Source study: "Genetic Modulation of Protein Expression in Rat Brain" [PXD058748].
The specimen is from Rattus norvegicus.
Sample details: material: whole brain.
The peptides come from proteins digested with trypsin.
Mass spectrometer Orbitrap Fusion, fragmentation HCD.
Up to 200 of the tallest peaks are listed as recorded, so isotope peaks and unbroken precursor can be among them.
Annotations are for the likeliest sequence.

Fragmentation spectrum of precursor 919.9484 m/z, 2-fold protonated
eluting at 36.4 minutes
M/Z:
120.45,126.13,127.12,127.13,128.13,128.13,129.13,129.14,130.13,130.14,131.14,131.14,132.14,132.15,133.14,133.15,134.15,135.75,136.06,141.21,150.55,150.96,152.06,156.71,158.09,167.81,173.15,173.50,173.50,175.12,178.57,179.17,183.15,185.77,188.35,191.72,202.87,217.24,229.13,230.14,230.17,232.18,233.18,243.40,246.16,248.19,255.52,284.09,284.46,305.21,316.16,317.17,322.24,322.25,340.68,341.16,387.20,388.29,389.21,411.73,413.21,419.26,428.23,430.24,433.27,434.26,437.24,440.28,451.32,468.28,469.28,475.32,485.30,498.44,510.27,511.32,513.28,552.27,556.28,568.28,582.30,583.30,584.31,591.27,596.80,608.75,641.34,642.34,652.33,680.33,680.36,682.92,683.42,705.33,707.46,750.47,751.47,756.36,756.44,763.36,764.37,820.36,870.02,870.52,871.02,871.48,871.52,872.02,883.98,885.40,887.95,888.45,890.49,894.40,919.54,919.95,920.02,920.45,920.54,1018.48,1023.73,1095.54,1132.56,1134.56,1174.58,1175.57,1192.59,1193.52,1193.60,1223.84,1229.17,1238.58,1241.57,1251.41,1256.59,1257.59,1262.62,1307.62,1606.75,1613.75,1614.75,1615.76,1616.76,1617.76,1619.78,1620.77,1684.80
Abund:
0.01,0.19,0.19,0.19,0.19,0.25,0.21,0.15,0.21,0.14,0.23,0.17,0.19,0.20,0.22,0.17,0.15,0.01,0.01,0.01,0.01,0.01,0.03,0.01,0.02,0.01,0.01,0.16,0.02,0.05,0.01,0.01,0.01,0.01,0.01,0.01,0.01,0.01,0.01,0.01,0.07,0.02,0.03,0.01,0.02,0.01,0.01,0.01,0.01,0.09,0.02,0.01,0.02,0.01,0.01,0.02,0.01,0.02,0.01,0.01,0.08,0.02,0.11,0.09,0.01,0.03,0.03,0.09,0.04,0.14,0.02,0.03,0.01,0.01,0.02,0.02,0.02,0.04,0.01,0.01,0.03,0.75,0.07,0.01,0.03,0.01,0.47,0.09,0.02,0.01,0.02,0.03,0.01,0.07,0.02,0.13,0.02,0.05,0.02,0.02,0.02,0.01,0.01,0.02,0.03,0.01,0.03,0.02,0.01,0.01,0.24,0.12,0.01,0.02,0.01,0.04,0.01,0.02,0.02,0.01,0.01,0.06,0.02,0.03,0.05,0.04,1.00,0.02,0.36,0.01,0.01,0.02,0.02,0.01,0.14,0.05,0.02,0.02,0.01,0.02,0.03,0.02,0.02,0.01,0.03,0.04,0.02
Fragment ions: [(175.12, "y1 +R"), (246.16, "y2 +A"), (430.24, "y4 +PS"), (705.33, "y7 +GAM(ox)"), (820.36, "y8 +D"), (1256.59, "y12"), (468.28, "b1 +(tmtpro)-Y"), (583.30, "b2 +D"), (680.36, "b3 +P"), (890.49, "b5 +PL"), (1134.56, "b7 +ED"), (1262.62, "b9 +GA"), (158.09, "y1-NH3"), (229.13, "y2-NH3"), (316.16, "y3-NH3"), (413.21, "y4-NH3"), (513.28, "y5-CH4SO"), (641.34, "y7-CH4SO"), (756.36, "y8-CH4SO"), (885.40, "y9-CH4SO"), (1095.54, "y11-CH4SO"), (1192.59, "y12-CH4SO"), (1238.58, "y12-H2O"), (1307.62, "y13-CH4SO"), (440.28, "a1"), (887.95, "parent-CH4SO^2"), (919.95, "parent^2"), (437.24, "PPLE internal"), (552.27, "PPLED internal"), (305.21, "cleaved tag"), (126.13, "reporter"), (127.12, "reporter"), (127.13, "reporter"), (128.13, "reporter"), (128.13, "reporter"), (129.13, "reporter"), (129.14, "reporter"), (130.13, "reporter"), (130.14, "reporter"), (131.14, "reporter"), (131.14, "reporter"), (132.14, "reporter"), (132.15, "reporter"), (133.14, "reporter"), (133.15, "reporter"), (134.15, "reporter"), (469.28, "b1 M+1"), (584.31, "b2 M+1"), (642.34, "y7-CH4SO M+1"), (888.45, "parent-CH4SO^2 M+1"), (920.45, "parent^2 M+1"), (1193.60, "y12-CH4SO M+1"), (1257.59, "y12 M+1")]
Interpretation: (tmtpro)-YDPPLEDGAM(ox)PSAR
Match probability: 0.99
Calculated monoisotopic mass: 1837.8841 Da | Mass error: -1.0 ppm | Bond coverage: 10 of 13 | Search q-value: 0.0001 | Protein's organism: Rattus norvegicus | Order not fixed by the main ion series: P4-L5, G8-A9, P11-S12